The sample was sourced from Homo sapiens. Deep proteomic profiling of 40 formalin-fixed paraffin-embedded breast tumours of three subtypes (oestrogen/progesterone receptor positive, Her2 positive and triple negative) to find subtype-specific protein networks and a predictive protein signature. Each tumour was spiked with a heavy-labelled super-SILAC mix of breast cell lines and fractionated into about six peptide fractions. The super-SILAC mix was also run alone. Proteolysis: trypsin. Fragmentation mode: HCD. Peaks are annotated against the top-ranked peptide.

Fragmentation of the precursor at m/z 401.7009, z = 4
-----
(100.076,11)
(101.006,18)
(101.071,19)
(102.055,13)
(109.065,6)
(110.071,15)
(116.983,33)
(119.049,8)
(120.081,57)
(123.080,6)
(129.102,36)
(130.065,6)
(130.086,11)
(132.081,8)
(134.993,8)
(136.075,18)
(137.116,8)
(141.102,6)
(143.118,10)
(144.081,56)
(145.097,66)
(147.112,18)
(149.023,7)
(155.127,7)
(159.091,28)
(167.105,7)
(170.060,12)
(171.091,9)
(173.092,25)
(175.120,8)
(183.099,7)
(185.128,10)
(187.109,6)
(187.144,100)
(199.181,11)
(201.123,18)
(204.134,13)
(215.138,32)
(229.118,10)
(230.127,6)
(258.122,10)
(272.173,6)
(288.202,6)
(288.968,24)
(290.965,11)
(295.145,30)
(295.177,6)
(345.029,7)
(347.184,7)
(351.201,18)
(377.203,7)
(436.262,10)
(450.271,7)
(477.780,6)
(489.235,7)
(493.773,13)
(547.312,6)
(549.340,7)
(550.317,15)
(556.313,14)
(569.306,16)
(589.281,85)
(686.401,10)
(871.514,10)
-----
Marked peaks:
| m/z | ion |
|---|---|
| 147.11 | y1 +K |
| 204.13 | y2 +G |
| 351.20 | y3 +F |
| 450.27 | y4 +V |
| 549.34 | y5 +V |
| 686.40 | y6 +H |
| 272.17 | y7^3 +K |
| 871.51 | y8 +G |
| 436.26 | y8^2 |
| 493.77 | y9^2 +D |
| 550.32 | y10^2 +L |
| 129.10 | y1-18 |
| 130.09 | y1-17 |
| 187.11 | y2-17 |
| 110.07 | immonium H |
| 120.08 | immonium F |
| 159.09 | immonium W |
Proposed peptides:
1. (carb)-C(cam)DWLDGKHVVFGK (99%)
Formula: C72H106N20O20S
Calculated monoisotopic mass: 1602.7613 Da
Precursor error: +8.2 ppm
Explained intensity: 26%
Protein match: Peptidyl-prolyl cis-trans isomerase H (PPIH, O43447)
Position in protein: 131-143